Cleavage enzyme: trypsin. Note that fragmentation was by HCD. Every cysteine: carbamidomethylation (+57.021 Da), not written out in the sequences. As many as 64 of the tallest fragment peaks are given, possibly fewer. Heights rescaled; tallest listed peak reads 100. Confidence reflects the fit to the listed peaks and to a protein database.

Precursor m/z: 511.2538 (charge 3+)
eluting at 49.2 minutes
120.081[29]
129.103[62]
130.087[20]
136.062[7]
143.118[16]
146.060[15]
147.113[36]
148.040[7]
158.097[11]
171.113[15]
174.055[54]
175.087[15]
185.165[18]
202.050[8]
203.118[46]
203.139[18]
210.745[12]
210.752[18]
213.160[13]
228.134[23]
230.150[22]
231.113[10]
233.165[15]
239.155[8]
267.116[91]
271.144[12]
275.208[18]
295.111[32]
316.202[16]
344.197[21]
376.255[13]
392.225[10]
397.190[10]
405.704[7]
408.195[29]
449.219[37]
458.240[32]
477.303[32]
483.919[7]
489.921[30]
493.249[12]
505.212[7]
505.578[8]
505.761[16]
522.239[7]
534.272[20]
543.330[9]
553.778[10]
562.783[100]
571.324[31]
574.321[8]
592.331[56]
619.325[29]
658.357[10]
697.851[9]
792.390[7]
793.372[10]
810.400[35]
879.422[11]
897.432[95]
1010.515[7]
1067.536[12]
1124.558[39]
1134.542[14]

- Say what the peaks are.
  120.08: immonium F
129.10: y1-H2O
130.09: y1-NH3
143.12: int IG-CO
147.11: y1
171.11: int IG
228.13: int IGG
230.15: y4-H2O^2
231.11: b2-CH4SO
239.16: y4^2
267.12: a2
275.21: y2
295.11: b2
344.20: b3-CH4SO
376.26: y3
397.19: y6-NH3^2
405.70: y6^2
408.20: b3
449.22: y7^2
458.24: b5-CH4SO
477.30: y4
489.92: prec-CH4SO^3
505.58: prec-NH3^3
505.76: y8^2
522.24: b5
534.27: y9^2
553.78: y10-H2O^2
562.78: y10^2
571.32: b6-CH4SO
574.32: y5-H2O
592.33: y5
619.33: y11^2
658.36: b7-CH4SO
792.39: y6-H2O
793.37: y6-NH3
810.40: y6
879.42: y7-H2O
897.43: y7
1010.52: y8
1067.54: y9
1124.56: y10

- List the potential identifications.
  M[Oxidation]FIGGLSW[Dioxidation]DTTKK [strong]